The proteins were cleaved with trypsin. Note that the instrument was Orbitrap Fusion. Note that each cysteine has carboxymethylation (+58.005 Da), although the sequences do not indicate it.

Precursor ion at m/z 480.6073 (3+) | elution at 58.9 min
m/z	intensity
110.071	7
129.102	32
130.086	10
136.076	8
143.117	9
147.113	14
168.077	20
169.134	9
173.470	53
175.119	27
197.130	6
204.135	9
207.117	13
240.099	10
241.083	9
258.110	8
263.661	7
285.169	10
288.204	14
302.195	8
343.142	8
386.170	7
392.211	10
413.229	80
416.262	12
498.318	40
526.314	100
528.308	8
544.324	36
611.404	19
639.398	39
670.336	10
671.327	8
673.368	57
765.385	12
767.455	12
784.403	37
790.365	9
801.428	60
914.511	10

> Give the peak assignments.
| m/z | ion |
|---|---|
| 175.119 | y1 |
| 288.204 | y2 |
| 416.262 | y3 |
| 544.324 | y4 |
| 673.368 | y5 |
| 801.428 | y6 |
| 914.511 | y7 |
| 285.169 | b2 |
| 413.229 | b3 |
| 207.117 | b3++ |
| 526.314 | b4 |
| 263.661 | b4++ |
| 639.398 | b5 |
| 767.455 | b6 |
| 784.403 | y6-NH3 |
| 392.211 | y6-H2O++ |
| 498.318 | a4 |
| 611.404 | a5 |
| 240.099 | internal QE-H2O |
| 258.110 | internal QE |
| 386.170 | internal QEQ |

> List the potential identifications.
- RQQLLQEQQLR, 0.99

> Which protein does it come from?
Mitogen-activated protein kinase kinase kinase kinase 4 (MAP4K4, O95819), residues 372 to 382.

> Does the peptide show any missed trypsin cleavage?
1, C-terminal to R1.

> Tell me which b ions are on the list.
b2, b3, b4, b5 and b6.